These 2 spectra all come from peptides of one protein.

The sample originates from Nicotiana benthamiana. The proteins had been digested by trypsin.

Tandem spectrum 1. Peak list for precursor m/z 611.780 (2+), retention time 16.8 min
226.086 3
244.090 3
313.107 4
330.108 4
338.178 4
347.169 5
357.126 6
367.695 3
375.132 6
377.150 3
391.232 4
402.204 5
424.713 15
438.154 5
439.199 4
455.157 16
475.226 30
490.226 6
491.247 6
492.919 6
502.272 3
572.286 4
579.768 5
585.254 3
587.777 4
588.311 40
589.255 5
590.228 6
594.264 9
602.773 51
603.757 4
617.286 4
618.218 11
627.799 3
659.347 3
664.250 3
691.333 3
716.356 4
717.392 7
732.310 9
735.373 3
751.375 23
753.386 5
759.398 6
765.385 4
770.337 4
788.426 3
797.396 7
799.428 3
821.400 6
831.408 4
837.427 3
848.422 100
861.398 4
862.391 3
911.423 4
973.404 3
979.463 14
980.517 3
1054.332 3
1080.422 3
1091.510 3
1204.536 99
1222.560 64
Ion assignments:
- 226.086: b2-H2O+
- 244.090: b2+
- 347.169: y3+
- 357.126: b3-H2O+
- 375.132: b3+
- 424.713: y7++
- 455.157: b4-NH3+
- 475.226: y4+
- 588.311: y5+
- 602.773: prec-H2O++
- 618.218: b5-NH3+
- 751.375: y6+
- 831.408: y7-NH3+
- 848.422: y7+
- 973.404: b8-H2O+
- 979.463: y8+
Leading candidate: QDMPYLQDGR
Match confidence: confident
Lower-ranked matches: none in contention

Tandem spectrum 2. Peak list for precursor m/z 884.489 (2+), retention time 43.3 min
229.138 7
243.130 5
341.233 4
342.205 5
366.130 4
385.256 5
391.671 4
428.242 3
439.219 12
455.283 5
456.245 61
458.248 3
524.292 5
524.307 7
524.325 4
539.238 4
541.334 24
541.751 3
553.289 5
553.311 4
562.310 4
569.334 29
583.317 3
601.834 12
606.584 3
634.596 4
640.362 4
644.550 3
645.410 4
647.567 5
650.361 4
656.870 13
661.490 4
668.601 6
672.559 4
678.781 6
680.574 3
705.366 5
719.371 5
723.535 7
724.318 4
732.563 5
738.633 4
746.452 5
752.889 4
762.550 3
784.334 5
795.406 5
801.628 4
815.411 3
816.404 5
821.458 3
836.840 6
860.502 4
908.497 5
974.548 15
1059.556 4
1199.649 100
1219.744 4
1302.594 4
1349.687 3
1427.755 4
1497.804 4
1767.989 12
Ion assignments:
- 342.205: int(LDI)
- 385.256: y3+
- 439.219: b4-NH3+
- 456.245: b4+
- 541.334: a5+
- 569.334: b5+
- 645.410: y5+
- 656.870: y11++
- 746.452: y6+
- 860.502: y7+
- 908.497: b8+
- 974.548: y8+
- 1199.649: y10+
- 1427.755: y12+
Leading candidate: LNLDIPQNNTFLLPR
Match confidence: confident
Lower-ranked matches: none in contention

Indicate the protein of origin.
DNA-directed RNA polymerase subunit beta (rpoB, Q3C1G7, Nicotiana sylvestris).

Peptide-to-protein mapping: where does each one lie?
LNLDIPQNNTFLLPR (270-284), QDMPYLQDGR (837-846).

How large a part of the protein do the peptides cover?
25 of the 1070 residues, or 2%.